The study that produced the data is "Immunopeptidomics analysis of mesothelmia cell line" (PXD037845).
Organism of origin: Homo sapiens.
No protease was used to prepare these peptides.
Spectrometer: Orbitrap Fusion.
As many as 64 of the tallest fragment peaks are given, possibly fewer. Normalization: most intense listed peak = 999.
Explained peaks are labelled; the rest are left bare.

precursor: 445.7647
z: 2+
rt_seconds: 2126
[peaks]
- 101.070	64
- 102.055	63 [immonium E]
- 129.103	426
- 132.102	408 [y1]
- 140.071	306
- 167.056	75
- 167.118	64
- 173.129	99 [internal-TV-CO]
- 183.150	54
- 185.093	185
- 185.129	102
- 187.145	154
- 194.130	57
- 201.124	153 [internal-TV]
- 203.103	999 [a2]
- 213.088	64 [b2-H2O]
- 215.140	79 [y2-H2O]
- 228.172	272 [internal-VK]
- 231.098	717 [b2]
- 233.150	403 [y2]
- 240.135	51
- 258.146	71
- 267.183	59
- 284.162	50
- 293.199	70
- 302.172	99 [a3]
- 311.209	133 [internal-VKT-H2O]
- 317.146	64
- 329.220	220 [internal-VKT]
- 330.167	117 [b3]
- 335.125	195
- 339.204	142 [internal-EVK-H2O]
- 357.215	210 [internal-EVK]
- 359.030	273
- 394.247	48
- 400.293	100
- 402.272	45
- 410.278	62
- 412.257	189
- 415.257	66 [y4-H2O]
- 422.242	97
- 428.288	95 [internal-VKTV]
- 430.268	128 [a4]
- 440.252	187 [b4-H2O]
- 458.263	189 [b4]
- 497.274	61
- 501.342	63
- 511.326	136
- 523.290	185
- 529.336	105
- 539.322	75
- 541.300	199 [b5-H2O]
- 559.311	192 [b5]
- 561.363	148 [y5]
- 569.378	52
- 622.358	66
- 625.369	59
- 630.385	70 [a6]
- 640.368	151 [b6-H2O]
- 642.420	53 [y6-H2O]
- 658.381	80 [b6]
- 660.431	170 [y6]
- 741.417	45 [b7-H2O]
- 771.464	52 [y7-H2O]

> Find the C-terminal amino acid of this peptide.
It is leucine or isoleucine (L/I).

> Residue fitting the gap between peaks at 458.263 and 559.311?
For a gap of 101.048, the match is threonine (T), with residue mass 101.048.

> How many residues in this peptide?
The peptide has 8 residues.

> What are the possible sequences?
TEVKTVTI
Probability: 99%

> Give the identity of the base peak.
For m/z 203.103, the assignment is a2: the first 2 residues (TE), charge 1+, minus CO.

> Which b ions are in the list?
b2, b3, b4, b5 and b6.